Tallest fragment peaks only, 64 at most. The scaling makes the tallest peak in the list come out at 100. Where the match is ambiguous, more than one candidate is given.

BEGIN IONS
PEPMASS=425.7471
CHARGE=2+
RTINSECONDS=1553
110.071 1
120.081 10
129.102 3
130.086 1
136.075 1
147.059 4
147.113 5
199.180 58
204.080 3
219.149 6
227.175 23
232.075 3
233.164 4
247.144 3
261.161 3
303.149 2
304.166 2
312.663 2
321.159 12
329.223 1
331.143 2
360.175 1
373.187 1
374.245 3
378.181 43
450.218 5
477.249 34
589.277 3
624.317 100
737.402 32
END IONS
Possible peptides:
  ILFVGC[+71.0371]K (fairly confident)
Explained intensity: 95%; Source protein: Small ribosomal subunit protein uS2 (rpsB, B2UPX6); Position in protein: 67-73; Neutral mass: 849.480 Da
Labelled peaks: 147.113 (y1) | 321.159 (y2) | 378.181 (y3) | 477.249 (y4) | 624.317 (y5) | 312.663 (y5^2+) | 737.402 (y6) | 227.175 (b2) | 374.245 (b3) | 129.102 (y1-18) | 130.086 (y1-17) | 303.149 (y2-18) | 199.180 (a2) | 204.080 (internal GC[+71.0371]-28) | 219.149 (internal FV-28) | 232.075 (internal GC[+71.0371]) | 233.164 (internal LF-28) | 247.144 (internal FV) | 261.161 (internal LF) | 304.166 (internal FVG) | 331.143 (internal VGC[+71.0371]) | 120.081 (F immonium)

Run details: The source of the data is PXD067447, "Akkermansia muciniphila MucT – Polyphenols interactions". Sample organism: Akkermansia muciniphila ATCC BAA-835. The sample: strain: MucT (ATCC BAA-835); material: cells; medium: basal medium; treatment: vehicle control; time: 12 h. The protease used was trypsin. The peptide ions were fragmented by HCD; the mass spectrometer was Orbitrap Exploris 480.